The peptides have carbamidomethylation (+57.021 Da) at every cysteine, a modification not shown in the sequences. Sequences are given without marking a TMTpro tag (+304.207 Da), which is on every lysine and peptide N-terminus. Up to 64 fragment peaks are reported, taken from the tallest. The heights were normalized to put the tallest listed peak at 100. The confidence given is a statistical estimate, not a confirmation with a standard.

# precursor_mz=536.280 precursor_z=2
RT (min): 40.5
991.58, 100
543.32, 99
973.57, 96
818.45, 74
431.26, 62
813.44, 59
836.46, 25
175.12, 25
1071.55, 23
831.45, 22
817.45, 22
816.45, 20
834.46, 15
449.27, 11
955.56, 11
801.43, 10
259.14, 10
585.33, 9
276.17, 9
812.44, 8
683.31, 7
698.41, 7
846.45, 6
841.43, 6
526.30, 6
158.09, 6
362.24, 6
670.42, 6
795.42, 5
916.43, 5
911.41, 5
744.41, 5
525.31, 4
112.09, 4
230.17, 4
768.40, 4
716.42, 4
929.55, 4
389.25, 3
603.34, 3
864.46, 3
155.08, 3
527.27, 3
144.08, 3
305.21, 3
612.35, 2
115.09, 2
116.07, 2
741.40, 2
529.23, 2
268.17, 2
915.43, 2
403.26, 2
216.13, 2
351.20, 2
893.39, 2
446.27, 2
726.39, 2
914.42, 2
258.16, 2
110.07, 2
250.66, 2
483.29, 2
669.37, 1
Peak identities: 112.09 = immonium R-NH3, 158.09 = y1-NH3, 175.12 = y1, 258.16 = y2-H2O, 259.14 = y2-NH3, 268.17 = PGL internal, 276.17 = y2, 305.21 = intact tag, 362.24 = b1, 389.25 = y3, 431.26 = b2-H3PO4, 446.27 = y4, 525.31 = y5-H2O, 526.30 = y5-NH3, 527.27 = precursor-H2O^2, 529.23 = b2, 543.32 = y5, 585.33 = b4-H3PO4, 612.35 = y6-H3PO4, 683.31 = b4, 698.41 = b5-H3PO4, 1071.55 = precursor
Likeliest peptide: GS[+79.9663]PGLTR
Confidence: 99%
Modifications: phosphorylation on S2; Molecular formula: C36[13C]7H76N11[15N]2O16P; Calculated mass: 1070.5446 Da; Protein match: PEX5-related protein (Pex5l, Q925N3); Location: 412-418; Observed mass: 1070.545 Da

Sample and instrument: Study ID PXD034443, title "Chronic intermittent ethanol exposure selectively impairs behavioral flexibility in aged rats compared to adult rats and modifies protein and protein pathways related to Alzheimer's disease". The sample was taken from Rattus norvegicus. Sample details: material: hippocampus; time: aged (70 weeks old at start); extract: phosphopeptide enrichment; tmt mix: ethanol gavage and water gavage rats; fraction: 5. Digested with trypsin. The data come from Q Exactive HF.